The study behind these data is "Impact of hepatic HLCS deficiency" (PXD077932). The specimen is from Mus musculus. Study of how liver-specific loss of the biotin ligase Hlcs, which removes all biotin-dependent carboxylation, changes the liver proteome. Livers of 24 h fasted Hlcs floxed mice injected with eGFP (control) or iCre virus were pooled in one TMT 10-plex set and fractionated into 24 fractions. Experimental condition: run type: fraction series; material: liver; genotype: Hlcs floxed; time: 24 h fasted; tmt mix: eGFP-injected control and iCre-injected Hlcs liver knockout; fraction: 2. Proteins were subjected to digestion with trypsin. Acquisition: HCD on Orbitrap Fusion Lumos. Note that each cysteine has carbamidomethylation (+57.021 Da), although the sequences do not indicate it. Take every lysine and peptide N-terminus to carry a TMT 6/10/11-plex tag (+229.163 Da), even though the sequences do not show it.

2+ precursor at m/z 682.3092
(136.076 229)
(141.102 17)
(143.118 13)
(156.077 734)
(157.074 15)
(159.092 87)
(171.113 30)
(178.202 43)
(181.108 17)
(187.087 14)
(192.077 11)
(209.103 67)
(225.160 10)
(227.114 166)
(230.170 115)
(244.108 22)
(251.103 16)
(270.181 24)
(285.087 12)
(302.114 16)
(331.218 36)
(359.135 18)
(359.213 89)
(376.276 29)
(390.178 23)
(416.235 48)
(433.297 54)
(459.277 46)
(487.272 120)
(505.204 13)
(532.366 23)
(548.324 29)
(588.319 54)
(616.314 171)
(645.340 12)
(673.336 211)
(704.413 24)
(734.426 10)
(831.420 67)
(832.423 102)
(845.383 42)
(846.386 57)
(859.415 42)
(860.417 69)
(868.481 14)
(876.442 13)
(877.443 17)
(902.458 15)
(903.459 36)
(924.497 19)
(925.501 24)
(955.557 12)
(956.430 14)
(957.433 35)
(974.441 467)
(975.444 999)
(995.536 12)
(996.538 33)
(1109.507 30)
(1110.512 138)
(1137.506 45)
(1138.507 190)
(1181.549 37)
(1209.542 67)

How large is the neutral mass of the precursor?
1362.604 Da = 2 × (m/z − 1.00728).

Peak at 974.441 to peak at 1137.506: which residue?
They sit 163.065 apart, and that matches tyrosine (Y) (residue mass 163.063).

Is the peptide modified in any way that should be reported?
No modifications to list.

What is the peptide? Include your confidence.
  EGAEGWDYAH | very strong

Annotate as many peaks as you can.
156.077 [y1+], 974.441 [b7+], 136.076 [imm Y], 673.336 [b5+], 616.314 [b4+], 227.114 [y2+], 487.272 [b3+], 230.170 [tag ion], 359.213 [b1+], 159.092 [imm W], 209.103 [y2-H2O+], 831.420 [a6+], 588.319 [a4+], 416.235 [b2+], 459.277 [a3+], 1137.506 [b8+], 859.415 [b6+], 331.218 [a1+], 1109.507 [a8+], 390.178 [y3+], 244.108 [internal-GW], 359.135 [internal-GWD], 302.114 [internal-WD], 956.430 [b7-H2O+], 505.204 [y4+], 645.340 [a5+]

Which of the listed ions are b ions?
b1, b2, b3, b4, b5, b6, b7 and b8.

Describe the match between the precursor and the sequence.
-0.4 ppm, based on a calculated m/z of 682.3094.